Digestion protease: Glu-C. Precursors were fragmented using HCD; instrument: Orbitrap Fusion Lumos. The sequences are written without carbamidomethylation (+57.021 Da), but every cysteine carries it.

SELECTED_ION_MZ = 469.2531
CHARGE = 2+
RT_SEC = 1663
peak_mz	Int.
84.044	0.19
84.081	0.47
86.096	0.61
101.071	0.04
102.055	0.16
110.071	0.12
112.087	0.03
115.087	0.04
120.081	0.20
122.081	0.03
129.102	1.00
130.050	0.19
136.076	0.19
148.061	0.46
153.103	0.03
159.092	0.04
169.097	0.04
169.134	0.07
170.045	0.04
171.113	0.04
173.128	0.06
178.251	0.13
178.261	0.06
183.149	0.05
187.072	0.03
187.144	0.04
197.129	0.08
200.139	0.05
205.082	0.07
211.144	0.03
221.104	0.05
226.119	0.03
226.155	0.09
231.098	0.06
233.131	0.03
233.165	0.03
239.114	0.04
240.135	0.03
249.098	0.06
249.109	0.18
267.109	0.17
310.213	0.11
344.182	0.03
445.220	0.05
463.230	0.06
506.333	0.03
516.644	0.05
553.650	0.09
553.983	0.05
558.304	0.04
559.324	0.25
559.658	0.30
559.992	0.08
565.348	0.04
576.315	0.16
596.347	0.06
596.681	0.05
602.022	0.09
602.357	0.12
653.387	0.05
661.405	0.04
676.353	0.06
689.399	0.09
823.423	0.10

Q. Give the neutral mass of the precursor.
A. The m/z less the proton mass (1.00728), all multiplied by 2, is 936.492 Da.

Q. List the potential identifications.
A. EHPVLLTE, very strong

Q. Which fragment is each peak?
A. 84.044 imm E-H2O, 86.096 imm L/I, 102.055 a1, 110.071 imm H, 130.050 y1-H2O, 148.061 y1, 231.098 y2-H2O, 239.114 a2, 249.098 b2-H2O, 249.109 y2, 267.109 b2, 310.213 int(PVL), 344.182 y3-H2O, 445.220 b4-H2O, 463.230 b4, 558.304 b5-H2O, 576.315 b5, 653.387 y6-H2O, 661.405 a6, 689.399 b6

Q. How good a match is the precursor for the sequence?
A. Theory gives m/z 469.2531; the error is then 0.0 ppm.

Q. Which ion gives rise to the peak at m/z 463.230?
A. m/z 463.230 is due to b4, that is, the first 4 residues (EHPV), charge 1+.

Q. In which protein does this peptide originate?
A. Actin, cytoplasmic 2 (ACTG1, P63261), residues 100 to 107; number of other genes with the same peptide: 4.